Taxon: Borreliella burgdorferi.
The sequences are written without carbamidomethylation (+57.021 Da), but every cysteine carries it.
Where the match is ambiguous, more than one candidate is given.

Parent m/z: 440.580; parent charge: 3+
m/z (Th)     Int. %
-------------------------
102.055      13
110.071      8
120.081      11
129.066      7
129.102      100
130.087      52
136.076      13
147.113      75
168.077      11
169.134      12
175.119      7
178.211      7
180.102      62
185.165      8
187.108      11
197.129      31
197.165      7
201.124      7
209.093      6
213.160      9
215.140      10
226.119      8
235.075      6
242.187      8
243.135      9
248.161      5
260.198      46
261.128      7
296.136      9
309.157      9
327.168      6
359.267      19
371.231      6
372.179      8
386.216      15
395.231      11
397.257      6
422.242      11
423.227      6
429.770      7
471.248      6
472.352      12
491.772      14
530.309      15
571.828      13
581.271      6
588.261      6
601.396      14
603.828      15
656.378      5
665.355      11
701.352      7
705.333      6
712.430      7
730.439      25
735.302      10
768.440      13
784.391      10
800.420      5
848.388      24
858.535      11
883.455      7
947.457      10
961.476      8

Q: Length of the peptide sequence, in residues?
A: Length: 11 residues.

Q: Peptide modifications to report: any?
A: Yes. Mods: oxidation on M2.

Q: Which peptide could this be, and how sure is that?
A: LM[+15.9949]SNKEEIVLK (very high)

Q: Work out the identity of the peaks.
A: y1 (147.113); y2 (260.198); y3 (359.267); y4 (472.352); y5 (601.396); y6 (730.439); y7 (858.535); y7^2 (429.770); y9^2 (530.309); y10^2 (603.828); b2 (261.128); b7 (848.388); b8 (961.476); y1-H2O (129.102); y1-NH3 (130.087); y2-H2O (242.187); y6-H2O (712.430); y10-CH4SO^2 (571.828); b2-CH4SO (197.129); b7-CH4SO (784.391); EEI internal (372.179); EEIV internal (471.248); imm E (102.055)

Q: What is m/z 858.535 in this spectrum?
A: The m/z 858.535 peak is y7, meaning the last 7 residues (KEEIVLK), charge 1+.

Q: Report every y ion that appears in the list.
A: y1, y2, y3, y4, y5, y6, y7, y9 and y10.

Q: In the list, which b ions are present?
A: b2, b7 and b8.